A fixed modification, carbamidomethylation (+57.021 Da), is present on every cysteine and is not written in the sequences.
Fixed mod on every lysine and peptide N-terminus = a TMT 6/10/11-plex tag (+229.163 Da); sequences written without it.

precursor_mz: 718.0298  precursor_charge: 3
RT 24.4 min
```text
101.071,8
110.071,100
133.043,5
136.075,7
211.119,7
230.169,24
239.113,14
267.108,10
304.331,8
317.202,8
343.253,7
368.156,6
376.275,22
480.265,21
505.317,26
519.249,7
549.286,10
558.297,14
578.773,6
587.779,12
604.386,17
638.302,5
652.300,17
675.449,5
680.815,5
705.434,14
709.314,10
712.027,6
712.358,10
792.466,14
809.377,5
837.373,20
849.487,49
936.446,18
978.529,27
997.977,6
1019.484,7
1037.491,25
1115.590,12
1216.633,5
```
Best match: SYS[-18.0106]CQVTHEGSTVEK (prob. 90%)
PTMs: dehydration on S3; Theoretical neutral mass: 2151.0672 Da; Precursor error: +0.2 ppm; Bond coverage: 14 of 14; Observed mass: 2151.068 Da; Order taken from the database: none
What each peak is: 101.071 -> imm Q, 110.071 -> imm H, 133.043 -> imm C(cam), 136.075 -> imm Y, 211.119 -> int TH-CO, 230.169 -> cleaved tag, 239.113 -> int TH, 267.108 -> int HE, 317.202 -> b1, 368.156 -> int THE, 376.275 -> y1, 480.265 -> b2, 505.317 -> y2, 549.286 -> b3, 558.297 -> y8++, 578.773 -> b8-H2O++, 587.779 -> b8++, 604.386 -> y3, 652.300 -> b9++, 680.815 -> b10++, 705.434 -> y4, 709.314 -> b4, 712.027 -> prec-H2O+++, 712.358 -> prec-NH3+++, 792.466 -> y5, 809.377 -> a5, 837.373 -> b5, 849.487 -> y6, 936.446 -> b6, 978.529 -> y7, 1019.484 -> b7-H2O, 1037.491 -> b7, 1115.590 -> y8, 1216.633 -> y9

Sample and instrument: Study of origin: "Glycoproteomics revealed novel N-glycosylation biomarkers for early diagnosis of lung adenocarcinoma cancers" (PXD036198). Sample origin: Homo sapiens. Recorded for this sample: material: blood plasma; extract: HILIC-enriched N-glycopeptides, deglycosylated with PNGase F; mixed groups: stage I lung adenocarcinoma and healthy controls. Digestion: trypsin. The spectra come from Q Exactive HF, and fragmentation was by HCD.